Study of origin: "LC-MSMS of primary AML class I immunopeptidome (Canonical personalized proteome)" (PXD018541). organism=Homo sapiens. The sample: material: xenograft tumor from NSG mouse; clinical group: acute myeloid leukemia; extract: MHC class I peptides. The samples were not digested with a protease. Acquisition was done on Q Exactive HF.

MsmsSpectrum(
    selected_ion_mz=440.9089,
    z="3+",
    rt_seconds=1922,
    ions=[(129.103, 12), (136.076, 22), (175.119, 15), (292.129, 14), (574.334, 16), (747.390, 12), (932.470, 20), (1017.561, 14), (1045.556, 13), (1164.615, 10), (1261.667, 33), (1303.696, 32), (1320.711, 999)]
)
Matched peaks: 175.119 is y1+, 574.334 is y5+, 1164.615 is y10+, 747.390 is b6+, 932.470 is b8+, 1045.556 is b9+, 1017.561 is a9+, 1320.711 is prec+
Potential peptides:
1) RRAFSEGQITR	0.90
Explained intensity: 91%
Bond coverage: 5 of 10
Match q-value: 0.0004
Protein match: Cell division cycle-associated 7-like protein (CDCA7L, Q96GN5)
Protein positions: 257-267
Protein's organism: Homo sapiens
Observed mass: 1319.705 Da